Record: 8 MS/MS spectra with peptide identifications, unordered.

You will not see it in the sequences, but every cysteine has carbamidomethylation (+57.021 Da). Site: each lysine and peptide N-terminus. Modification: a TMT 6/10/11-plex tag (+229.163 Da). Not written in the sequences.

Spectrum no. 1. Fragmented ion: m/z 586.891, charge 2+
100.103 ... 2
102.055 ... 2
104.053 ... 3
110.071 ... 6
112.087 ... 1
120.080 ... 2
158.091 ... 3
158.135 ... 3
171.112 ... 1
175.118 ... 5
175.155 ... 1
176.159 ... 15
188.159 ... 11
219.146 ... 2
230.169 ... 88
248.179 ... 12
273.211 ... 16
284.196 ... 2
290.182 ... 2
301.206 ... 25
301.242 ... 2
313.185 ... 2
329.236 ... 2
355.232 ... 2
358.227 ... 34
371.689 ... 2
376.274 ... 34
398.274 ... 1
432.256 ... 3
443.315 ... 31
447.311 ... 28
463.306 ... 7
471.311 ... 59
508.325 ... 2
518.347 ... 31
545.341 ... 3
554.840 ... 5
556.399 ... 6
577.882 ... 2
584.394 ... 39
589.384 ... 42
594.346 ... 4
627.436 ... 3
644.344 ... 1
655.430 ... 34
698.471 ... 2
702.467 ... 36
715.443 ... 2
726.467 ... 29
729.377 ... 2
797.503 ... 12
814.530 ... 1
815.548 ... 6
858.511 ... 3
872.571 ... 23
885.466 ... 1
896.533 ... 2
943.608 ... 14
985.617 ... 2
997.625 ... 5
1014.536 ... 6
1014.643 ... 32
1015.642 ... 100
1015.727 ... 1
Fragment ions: 376.274 y_1+ +K, 447.311 y_2+ +A, 518.347 y_3+ +A, 589.384 y_4+ +A, 702.467 y_5+ +I, 815.548 y_6+ +I, 872.571 y_7+ +G, 301.206 b_1+ +A, 358.227 b_2+ +G, 471.311 b_3+ +I, 584.394 b_4+ +I, 655.430 b_5+ +A, 726.467 b_6+ +A, 797.503 b_7+ +A, 273.211 a_1+, 443.315 a_3+, 556.399 a_4+, 627.436 a_5+, 698.471 a_6+, 577.882 precursor-H2O++, 171.112 int. GI, 284.196 int. GII, 355.232 int. GIIA, 230.169 tag ion
Putative IDs:
  AGIIAAAK (confident)
Mods: only the fixed ones | Cleavages seen: 7 of 7 | Order taken from the database: none

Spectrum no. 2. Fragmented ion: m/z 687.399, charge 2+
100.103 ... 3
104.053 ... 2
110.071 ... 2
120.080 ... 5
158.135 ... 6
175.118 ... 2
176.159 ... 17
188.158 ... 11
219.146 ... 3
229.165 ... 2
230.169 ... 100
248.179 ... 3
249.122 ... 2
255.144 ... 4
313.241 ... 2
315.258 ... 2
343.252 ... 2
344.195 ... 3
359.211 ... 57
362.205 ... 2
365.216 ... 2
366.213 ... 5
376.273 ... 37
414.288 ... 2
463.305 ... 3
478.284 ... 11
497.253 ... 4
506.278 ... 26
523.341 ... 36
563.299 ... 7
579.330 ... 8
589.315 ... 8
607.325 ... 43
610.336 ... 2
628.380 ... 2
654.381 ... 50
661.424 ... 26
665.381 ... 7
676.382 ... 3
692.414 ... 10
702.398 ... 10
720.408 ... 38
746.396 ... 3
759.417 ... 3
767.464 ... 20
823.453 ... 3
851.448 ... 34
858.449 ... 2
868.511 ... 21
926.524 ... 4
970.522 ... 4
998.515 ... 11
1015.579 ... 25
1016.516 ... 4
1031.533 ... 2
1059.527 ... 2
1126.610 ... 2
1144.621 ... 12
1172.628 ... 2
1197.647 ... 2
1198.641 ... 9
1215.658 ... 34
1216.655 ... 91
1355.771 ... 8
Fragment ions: 376.273 y_1+ +K, 523.341 y_2+ +F, 654.381 y_3+ +M, 767.464 y_4+ +I, 868.511 y_5+ +T, 1015.579 y_6+ +F, 359.211 b_1+ +E, 506.278 b_2+ +F, 607.325 b_3+ +T, 720.408 b_4+ +I, 851.448 b_5+ +M, 998.515 b_6+ +F, 589.315 b_3-H2O+, 702.398 b_4-H2O+, 478.284 a_2+, 579.330 a_3+, 692.414 a_4+, 823.453 a_5+, 970.522 a_6+, 249.122 int. FT, 344.195 int. FTI-H2O, 362.205 int. FTI, 104.053 imm M, 120.080 imm F, 230.169 tag ion
Putative IDs:
  EFTIMFK (confident)
Mods: only the fixed ones | Cleavages seen: 6 of 6 | From protein: EF-hand domain-containing protein (NEMVEDRAFT_v1g153193, A8DV03) | Order taken from the database: none

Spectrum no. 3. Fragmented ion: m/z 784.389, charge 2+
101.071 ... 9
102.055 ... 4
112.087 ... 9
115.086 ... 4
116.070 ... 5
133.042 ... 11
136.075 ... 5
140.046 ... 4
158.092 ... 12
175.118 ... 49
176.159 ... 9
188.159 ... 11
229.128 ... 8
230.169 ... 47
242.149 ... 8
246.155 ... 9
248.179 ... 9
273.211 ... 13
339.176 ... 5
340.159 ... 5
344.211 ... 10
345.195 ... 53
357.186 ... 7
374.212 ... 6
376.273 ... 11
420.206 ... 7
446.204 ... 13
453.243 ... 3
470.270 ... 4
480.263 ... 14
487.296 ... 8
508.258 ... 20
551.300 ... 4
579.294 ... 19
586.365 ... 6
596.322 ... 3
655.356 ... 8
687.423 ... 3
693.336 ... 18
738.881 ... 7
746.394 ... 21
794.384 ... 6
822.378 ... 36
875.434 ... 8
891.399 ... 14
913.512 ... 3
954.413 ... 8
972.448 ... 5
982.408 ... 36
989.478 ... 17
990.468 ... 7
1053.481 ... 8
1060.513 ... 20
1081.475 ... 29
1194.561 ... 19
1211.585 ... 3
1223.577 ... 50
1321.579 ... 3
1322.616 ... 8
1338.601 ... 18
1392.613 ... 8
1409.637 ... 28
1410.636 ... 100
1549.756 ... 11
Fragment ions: 175.118 y_1+ +R, 246.155 y_2+ +A, 374.212 y_3+ +Q, 487.296 y_4+ +L, 586.365 y_5+ +V, 746.394 y_6+ +C, 875.434 y_7+ +E, 989.478 y_8+ +N, 1060.513 y_9+ +A, 1223.577 y_10+ +Y, 345.195 b_1+ +D, 508.258 b_2+ +Y, 579.294 b_3+ +A, 693.336 b_4+ +N, 822.378 b_5+ +E, 982.408 b_6+ +C, 1081.475 b_7+ +V, 1194.561 b_8+ +L, 1322.616 b_9+ +Q, 158.092 y_1-NH3+, 229.128 y_2-NH3+, 357.186 y_3-NH3+, 470.270 y_4-NH3+, 972.448 y_8-NH3+, 480.263 a_2+, 551.300 a_3+, 794.384 a_5+, 954.413 a_6+, 1053.481 a_7+, 242.149 int. LQ, 101.071 imm Q, 102.055 imm E, 112.087 imm R-NH3, 133.042 imm C(cam), 136.075 imm Y, 230.169 tag ion
Putative IDs:
  DYANECVLQAR (confident)
Mods: only the fixed ones | Cleavages seen: 10 of 10 | From protein: Kazal-like domain-containing protein (NEMVEDRAFT_v1g107530, A7S7E2) | Order taken from the database: none

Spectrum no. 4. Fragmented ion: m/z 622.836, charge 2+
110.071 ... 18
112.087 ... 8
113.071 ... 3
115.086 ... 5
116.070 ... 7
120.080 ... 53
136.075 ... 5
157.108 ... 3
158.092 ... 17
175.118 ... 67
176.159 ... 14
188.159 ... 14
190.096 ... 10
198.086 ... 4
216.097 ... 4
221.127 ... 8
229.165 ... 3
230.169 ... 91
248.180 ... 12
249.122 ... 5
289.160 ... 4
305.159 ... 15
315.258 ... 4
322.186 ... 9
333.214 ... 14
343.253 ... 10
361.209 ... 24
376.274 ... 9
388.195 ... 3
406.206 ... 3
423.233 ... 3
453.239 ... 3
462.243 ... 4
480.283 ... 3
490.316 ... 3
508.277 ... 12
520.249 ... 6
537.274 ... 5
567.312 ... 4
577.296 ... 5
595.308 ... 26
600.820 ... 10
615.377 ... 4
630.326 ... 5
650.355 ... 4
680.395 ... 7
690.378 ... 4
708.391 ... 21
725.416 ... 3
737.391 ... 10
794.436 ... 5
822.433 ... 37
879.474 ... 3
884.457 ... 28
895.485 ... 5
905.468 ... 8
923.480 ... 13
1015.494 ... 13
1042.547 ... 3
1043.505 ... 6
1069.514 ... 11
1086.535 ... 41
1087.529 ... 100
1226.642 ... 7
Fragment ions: 175.118 y_1+ +R, 322.186 y_2+ +F, 423.233 y_3+ +T, 537.274 y_4+ +N, 650.355 y_5+ +L, 737.391 y_6+ +S, 884.457 y_7+ +F, 361.209 b_1+ +M, 508.277 b_2+ +F, 595.308 b_3+ +S, 708.391 b_4+ +L, 822.433 b_5+ +N, 923.480 b_6+ +T, 157.108 y_1-H2O+, 158.092 y_1-NH3+, 305.159 y_2-NH3+, 406.206 y_3-NH3+, 520.249 y_4-NH3+, 577.296 b_3-H2O+, 690.378 b_4-H2O+, 905.468 b_6-H2O+, 333.214 a_1+, 480.283 a_2+, 567.312 a_3+, 680.395 a_4+, 794.436 a_5+, 895.485 a_6+, 198.086 int. NT-H2O, 216.097 int. NT, 221.127 int. TF-CO, 249.122 int. TF, 112.087 imm R-NH3, 120.080 imm F, 230.169 tag ion
Putative IDs:
  MFSLNTFR (confident)
Mods: only the fixed ones | Cleavages seen: 7 of 7 | Order taken from the database: none

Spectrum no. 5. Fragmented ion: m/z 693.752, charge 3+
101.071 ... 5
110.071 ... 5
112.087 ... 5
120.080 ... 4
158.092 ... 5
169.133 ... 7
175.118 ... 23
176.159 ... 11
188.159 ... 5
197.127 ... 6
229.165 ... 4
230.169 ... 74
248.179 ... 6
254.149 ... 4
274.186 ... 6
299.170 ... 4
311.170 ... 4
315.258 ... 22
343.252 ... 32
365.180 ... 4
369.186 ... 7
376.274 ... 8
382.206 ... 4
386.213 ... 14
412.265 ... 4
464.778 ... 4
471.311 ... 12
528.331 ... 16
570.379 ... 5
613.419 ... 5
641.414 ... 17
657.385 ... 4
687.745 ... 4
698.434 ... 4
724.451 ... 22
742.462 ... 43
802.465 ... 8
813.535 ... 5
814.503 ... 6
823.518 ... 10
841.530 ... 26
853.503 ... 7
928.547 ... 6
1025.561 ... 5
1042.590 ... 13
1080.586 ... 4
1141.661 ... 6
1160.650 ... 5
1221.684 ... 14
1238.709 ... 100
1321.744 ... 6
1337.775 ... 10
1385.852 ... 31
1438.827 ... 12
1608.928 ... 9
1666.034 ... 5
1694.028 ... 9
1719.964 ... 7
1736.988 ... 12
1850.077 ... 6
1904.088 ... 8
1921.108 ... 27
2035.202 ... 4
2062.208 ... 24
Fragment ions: 175.118 y_1+ +R, 386.213 y_3+ +PN, 814.503 y_5+ +AK, 928.547 y_6+ +N, 464.778 y_6++, 1042.590 y_7+ +N, 1141.661 y_8+ +V, 1238.709 y_9+ +P, 1337.775 y_10+ +V, 1438.827 y_11+ +T, 1608.928 y_13+ +GL, 1736.988 y_14+ +Q, 343.252 b_1+ +I, 471.311 b_2+ +Q, 528.331 b_3+ +G, 641.414 b_4+ +L, 742.462 b_5+ +T, 841.530 b_6+ +V, 1694.028 b_12+, 158.092 y_1-NH3+, 369.186 y_3-NH3+, 1025.561 y_7-NH3+, 1221.684 y_9-NH3+, 1719.964 y_14-NH3+, 724.451 b_5-H2O+, 823.518 b_6-H2O+, 315.258 a_1+, 613.419 a_4+, 813.535 a_6+, 1666.034 a_12+, 687.745 precursor-H2O+++, 169.133 int. VP-CO, 197.127 int. VP, 299.170 int. QGL, 311.170 int. PVN, 657.385 int. NNAK, 853.503 int. PVNNAK, 101.071 imm Q, 112.087 imm R-NH3, 230.169 tag ion
Putative IDs:
  IQGLTVPVNNAKPNR (confident)
Mods: only the fixed ones | Cleavages seen: 12 of 14 | From protein: 10-formyltetrahydrofolate dehydrogenase (NEMVEDRAFT_v1g200699, A7RQR3) | Order taken from the database: A11-K12, P13-N14

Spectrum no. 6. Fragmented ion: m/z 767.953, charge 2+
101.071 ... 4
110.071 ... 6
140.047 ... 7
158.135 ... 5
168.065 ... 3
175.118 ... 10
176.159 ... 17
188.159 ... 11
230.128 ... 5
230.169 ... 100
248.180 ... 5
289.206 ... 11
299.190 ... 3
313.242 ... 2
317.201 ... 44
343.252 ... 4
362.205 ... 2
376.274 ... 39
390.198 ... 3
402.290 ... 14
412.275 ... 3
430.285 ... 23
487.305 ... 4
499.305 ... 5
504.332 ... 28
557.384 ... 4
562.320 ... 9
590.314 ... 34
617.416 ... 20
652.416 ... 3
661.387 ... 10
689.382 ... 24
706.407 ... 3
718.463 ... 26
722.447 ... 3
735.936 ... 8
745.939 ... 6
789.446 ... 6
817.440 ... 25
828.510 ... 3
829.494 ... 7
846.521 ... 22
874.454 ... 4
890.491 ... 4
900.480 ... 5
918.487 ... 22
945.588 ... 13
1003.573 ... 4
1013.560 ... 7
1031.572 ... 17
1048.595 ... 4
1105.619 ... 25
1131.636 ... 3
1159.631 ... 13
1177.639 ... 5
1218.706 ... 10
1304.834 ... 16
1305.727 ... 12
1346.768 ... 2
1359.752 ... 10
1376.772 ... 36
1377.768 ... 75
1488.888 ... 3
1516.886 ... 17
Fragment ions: 376.274 y_1+ +K, 504.332 y_2+ +Q, 617.416 y_3+ +L, 718.463 y_4+ +T, 846.521 y_5+ +Q, 945.588 y_6+ +V, 1105.619 y_7+ +C, 1218.706 y_8+ +I, 317.201 b_1+ +S, 430.285 b_2+ +I, 590.314 b_3+ +C, 689.382 b_4+ +V, 817.440 b_5+ +Q, 918.487 b_6+ +T, 1031.572 b_7+ +L, 1159.631 b_8+ +Q, 487.305 y_2-NH3+, 828.510 y_5-H2O+, 829.494 y_5-NH3+, 412.275 b_2-H2O+, 900.480 b_6-H2O+, 1013.560 b_7-H2O+, 289.206 a_1+, 402.290 a_2+, 562.320 a_3+, 661.387 a_4+, 789.446 a_5+, 890.491 a_6+, 1003.573 a_7+, 1131.636 a_8+, 101.071 imm Q, 230.169 tag ion
Putative IDs:
  SICVQTLQK (confident)
Mods: only the fixed ones | Cleavages seen: 8 of 8 | From protein: G protein-coupled receptor kinase (NEMVEDRAFT_v1g179295, A7RLB8) | Order taken from the database: none

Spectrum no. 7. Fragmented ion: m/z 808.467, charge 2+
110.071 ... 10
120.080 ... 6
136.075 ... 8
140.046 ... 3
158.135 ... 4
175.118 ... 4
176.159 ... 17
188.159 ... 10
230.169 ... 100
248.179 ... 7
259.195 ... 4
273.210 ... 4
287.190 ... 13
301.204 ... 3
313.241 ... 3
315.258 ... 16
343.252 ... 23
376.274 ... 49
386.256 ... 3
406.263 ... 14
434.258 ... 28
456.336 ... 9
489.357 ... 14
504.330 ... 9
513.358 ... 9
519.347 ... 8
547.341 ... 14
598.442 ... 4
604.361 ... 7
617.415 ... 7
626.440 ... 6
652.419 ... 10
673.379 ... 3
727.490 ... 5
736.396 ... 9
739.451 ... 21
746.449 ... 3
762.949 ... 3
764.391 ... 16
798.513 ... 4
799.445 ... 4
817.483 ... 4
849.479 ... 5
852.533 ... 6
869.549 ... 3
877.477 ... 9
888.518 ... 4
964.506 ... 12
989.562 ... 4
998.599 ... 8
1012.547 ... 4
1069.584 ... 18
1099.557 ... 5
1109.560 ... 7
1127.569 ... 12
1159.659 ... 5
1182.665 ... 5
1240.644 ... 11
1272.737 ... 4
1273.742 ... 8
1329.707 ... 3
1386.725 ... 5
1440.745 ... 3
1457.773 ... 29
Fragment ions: 376.274 y_1+ +K, 489.357 y_2+ +I, 652.419 y_3+ +Y, 739.451 y_4+ +S, 852.533 y_5+ +I, 1069.584 y_7+ +GC, 1182.665 y_8+ +I, 287.190 b_1+ +G, 434.258 b_2+ +F, 547.341 b_3+ +I, 604.361 b_4+ +G, 764.391 b_5+ +C, 877.477 b_6+ +I, 964.506 b_7+ +S, 1127.569 b_8+ +Y, 1240.644 b_9+ +I, 1109.560 b_8-H2O+, 259.195 a_1+, 406.263 a_2+, 519.347 a_3+, 736.396 a_5+, 849.479 a_6+, 120.080 imm F, 136.075 imm Y, 230.169 tag ion
Putative IDs:
  GFIGCISYIK (confident)
Mods: only the fixed ones | Cleavages seen: 9 of 9 | Order taken from the database: none

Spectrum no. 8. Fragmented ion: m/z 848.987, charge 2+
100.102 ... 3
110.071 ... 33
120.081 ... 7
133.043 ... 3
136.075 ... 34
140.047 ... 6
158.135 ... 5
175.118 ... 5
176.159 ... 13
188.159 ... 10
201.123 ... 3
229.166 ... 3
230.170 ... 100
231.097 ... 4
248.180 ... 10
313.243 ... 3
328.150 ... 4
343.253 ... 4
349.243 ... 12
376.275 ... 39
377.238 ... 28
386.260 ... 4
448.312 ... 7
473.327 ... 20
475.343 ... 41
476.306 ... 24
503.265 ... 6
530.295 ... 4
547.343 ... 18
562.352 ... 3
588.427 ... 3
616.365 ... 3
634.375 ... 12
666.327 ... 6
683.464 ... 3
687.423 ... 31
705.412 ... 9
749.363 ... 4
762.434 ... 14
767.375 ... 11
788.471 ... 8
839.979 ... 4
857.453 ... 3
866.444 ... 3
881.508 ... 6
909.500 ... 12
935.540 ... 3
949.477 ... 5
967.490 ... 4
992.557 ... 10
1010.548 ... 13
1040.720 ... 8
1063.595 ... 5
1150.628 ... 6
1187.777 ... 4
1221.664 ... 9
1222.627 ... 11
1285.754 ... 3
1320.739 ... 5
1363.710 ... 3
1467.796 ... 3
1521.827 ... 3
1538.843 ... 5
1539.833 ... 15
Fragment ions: 376.275 y_1+ +K, 475.343 y_2+ +V, 687.423 y_4+ +PD, 788.471 y_5+ +T, 935.540 y_6+ +F, 992.557 y_7+ +G, 1063.595 y_8+ +A, 1150.628 y_9+ +S, 1221.664 y_10+ +A, 1320.739 y_11+ +V, 377.238 b_1+ +F, 476.306 b_2+ +V, 547.343 b_3+ +A, 634.375 b_4+ +S, 705.412 b_5+ +A, 762.434 b_6+ +G, 909.500 b_7+ +F, 1010.548 b_8+ +T, 1222.627 b_10+ +PD, 616.365 b_4-H2O+, 349.243 a_1+, 448.312 a_2+, 881.508 a_7+, 839.979 precursor-H2O++, 120.081 imm F, 230.170 tag ion
Putative IDs:
  FVASAGFTPDVK (confident)
Mods: only the fixed ones | Cleavages seen: 10 of 11 | From protein: Transducin beta-like protein 2 (NEMVEDRAFT_v1g163150, A7RVB3) | Order taken from the database: P9-D10

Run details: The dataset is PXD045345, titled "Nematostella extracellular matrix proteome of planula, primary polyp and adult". Organism of origin: Nematostella vectensis. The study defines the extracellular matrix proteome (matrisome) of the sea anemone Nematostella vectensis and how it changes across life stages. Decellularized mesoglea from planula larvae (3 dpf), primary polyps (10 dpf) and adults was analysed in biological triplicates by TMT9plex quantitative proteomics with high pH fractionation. Protein cleavage by trypsin. Note that the instrument was Q Exactive.